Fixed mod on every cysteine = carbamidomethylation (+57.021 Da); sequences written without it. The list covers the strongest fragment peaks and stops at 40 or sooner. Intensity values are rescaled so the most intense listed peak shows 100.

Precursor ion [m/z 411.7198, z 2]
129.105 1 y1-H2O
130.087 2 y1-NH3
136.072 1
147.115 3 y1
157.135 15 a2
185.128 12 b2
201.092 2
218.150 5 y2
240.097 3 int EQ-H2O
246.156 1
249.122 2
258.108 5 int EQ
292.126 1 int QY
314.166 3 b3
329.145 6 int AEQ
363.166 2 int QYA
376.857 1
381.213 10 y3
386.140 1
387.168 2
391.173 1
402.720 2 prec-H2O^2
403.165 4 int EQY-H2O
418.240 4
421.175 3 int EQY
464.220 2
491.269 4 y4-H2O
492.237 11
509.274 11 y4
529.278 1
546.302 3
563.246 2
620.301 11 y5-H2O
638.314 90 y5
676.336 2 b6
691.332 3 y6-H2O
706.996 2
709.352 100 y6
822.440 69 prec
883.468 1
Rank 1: LAEQYAK, firm
Modifications: none; Calculated mass: 821.4283 Da; Precursor error: -4.0 ppm; Intensity explained: 90%; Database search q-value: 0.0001; Neutral mass: 821.425 Da; Residues the ladder does not order: none

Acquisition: The peptides come from proteins digested with trypsin.